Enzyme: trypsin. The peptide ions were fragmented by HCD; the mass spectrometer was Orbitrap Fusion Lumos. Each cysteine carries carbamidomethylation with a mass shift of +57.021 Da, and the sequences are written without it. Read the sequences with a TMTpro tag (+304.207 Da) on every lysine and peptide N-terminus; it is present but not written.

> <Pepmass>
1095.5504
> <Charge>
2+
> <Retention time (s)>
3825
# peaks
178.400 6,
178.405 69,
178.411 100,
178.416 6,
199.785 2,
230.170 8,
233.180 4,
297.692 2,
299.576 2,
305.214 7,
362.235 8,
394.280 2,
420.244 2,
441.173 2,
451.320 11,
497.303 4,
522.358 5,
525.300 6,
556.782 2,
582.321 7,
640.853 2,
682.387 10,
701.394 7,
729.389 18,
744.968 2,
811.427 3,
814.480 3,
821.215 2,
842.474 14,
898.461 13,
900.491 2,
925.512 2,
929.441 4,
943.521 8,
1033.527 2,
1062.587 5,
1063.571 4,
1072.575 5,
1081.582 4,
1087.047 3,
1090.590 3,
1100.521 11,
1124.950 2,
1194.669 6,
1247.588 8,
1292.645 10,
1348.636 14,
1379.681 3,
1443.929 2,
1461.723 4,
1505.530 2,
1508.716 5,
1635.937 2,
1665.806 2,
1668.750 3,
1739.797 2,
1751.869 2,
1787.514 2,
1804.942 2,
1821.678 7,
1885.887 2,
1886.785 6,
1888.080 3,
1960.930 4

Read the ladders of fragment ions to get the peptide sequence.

The precursor ion at m/z 1095.5504 carries charge 2+, so its neutral mass is 2189.086 Da.

The y series goes from the C-terminus, and its starting value is water plus a proton (19.018):
y1 451.320: +432.302 = K(+304.21)
y2 522.358: +71.038 = A
y3 682.387: +160.029 = C(+57.02)
y4 811.427: +129.040 = E
y5 898.461: +87.034 = S
y7 1100.521: +202.060 = a mass that would fit A + M, or D + S
y8 1247.588: +147.067 = F
y9 1348.636: +101.048 = T
y10 1461.723: +113.087 = L/I
y12 1665.806: +204.083 = a mass that would fit F + G
Going from the last y ion to the whole peptide (MH+): 524.29 = a mass that would fit G + Y, after taking off the terminal +304.21

The b ions, taken from the N-terminus, build up from a proton (1.007):
b1 362.235: +361.228 = G with the terminal +304.21
b2 525.300: +163.065 = Y
b3 582.321: +57.021 = G
b4 729.389: +147.068 = F
b5 842.474: +113.085 = L/I
b6 943.521: +101.047 = T
b7 1090.590: +147.069 = F
b9 1292.645: +202.055 = a mass that would fit D + S
b10 1379.681: +87.036 = S
b11 1508.716: +129.035 = E
b12 1668.750: +160.034 = C(+57.02)
b13 1739.797: +71.047 = A
From: last b ion; to: whole peptide (MH+ - H2O); difference: 432.29 = K(+304.21)

The steps fix GYGFLTF<202.055>SECAK, where a mass stands for residues that they leave open. Each L may be isoleucine.

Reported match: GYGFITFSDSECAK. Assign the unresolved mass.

202.055: SD, 202.059 by calculation
The whole peptide comes to 2189.096 Da, against 2189.086 measured.

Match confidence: confident, 99%
Assigned peaks: 729.389 is b4, 1348.636 is y9, 842.474 is b5, 898.461 is y5, 451.320 is y1, 1100.521 is y7, 682.387 is y3, 1292.645 is b9, 943.521 is b6, 1247.588 is y8, 362.235 is b1, 582.321 is b3, 305.214 is intact tag, 701.394 is a4, 525.300 is b2, 1062.587 is a7, 1072.575 is b7-H2O, 522.358 is y2, 1508.716 is b11, 497.303 is a2, 1461.723 is y10, 811.427 is y4, 1090.590 is b7, 1379.681 is b10, 1087.047 is precursor-NH3++, 814.480 is a5, 1668.750 is b12, 1665.806 is y12, 1739.797 is b13, 925.512 is b6-H2O